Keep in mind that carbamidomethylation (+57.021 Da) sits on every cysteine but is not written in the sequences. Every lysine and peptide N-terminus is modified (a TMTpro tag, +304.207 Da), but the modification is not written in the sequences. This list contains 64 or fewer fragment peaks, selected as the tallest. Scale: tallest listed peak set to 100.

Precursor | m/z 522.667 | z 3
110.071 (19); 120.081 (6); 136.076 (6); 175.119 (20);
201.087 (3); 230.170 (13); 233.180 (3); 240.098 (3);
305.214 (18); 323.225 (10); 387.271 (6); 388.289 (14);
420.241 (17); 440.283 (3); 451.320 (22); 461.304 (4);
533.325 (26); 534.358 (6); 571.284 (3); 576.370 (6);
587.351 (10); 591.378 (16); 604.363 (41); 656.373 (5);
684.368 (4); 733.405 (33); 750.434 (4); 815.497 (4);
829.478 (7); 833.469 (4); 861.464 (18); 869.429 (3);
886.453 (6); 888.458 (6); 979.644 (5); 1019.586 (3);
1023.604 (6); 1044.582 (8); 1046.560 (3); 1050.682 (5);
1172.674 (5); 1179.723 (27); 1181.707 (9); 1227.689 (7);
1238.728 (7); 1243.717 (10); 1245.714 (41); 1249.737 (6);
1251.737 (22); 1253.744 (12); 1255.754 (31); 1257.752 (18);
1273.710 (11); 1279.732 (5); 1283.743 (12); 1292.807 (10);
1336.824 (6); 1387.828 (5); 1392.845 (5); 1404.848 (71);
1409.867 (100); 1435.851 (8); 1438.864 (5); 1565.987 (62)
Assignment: KLEAEIVR
Confidence: high
Runners-up: -
PTMs: only the fixed ones; Elemental formula: C58[13C]14H126N14[15N]4O19; Explained intensity: 19%; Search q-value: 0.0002; Species: Rattus norvegicus; Measured neutral mass: 1564.979 Da; Order not shown by the fragments: L2-E3
Ion assignments:
p+	1565.99
b(5)+	1179.72
y(1)+	175.12
cleaved tag	305.21
y(5)+	587.35
b(6)+	1292.81
y(7)+	829.48
y(3)+	387.27
b(3)+	979.64
b(4)+	1050.68

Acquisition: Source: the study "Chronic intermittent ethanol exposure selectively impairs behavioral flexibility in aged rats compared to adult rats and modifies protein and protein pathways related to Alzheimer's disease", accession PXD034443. In terms of species, the sample is from Rattus norvegicus. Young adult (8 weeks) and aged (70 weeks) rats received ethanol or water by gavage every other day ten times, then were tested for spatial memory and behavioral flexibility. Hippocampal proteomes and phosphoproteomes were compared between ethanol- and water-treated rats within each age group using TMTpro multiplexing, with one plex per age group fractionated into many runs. Sample conditions: material: hippocampus; time: young adult (8 weeks old at start); tmt mix: ethanol gavage and water gavage rats; fraction: 6. Protease: trypsin. The instrument was Q Exactive HF.